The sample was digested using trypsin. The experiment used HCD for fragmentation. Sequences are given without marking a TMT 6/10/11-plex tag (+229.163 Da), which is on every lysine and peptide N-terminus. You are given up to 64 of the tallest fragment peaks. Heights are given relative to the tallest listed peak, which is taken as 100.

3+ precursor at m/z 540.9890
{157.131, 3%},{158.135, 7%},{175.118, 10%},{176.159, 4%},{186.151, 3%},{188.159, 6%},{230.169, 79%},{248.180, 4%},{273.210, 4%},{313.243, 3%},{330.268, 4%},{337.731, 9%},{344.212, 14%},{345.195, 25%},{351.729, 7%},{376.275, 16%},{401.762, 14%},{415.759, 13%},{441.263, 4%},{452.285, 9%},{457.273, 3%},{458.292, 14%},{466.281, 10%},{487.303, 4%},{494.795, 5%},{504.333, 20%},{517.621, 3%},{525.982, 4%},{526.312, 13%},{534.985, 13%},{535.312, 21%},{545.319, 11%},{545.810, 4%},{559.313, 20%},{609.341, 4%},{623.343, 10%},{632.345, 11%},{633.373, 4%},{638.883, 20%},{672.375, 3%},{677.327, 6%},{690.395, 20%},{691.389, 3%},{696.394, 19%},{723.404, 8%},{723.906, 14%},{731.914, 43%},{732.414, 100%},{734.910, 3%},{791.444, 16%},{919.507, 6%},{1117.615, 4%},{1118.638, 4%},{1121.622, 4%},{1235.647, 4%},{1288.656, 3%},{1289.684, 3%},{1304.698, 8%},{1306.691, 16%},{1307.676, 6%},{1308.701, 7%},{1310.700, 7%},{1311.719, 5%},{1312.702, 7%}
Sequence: DKQTGEQK
Confidence in the match: 90%
Mods: only the fixed ones; Precursor mass error: +0.0 ppm; Explained intensity: 42%; Bond coverage: 7 of 7; Neutral mass: 1619.945 Da; Residues the ladder does not order: none
What each peak is:
* 230.169 = whole tag
* 345.195 = b1
* 351.729 = b2^2
* 376.275 = y1
* 415.759 = b3^2
* 457.273 = b4-H2O^2
* 466.281 = b4^2
* 487.303 = y2-NH3
* 494.795 = b5^2
* 504.333 = y2
* 534.985 = p-H2O^3
* 535.312 = p-NH3^3
* 559.313 = b6^2
* 623.343 = b7^2
* 633.373 = y3
* 638.883 = y7^2
* 690.395 = y4
* 791.444 = y5
* 919.507 = y6
* 1117.615 = b6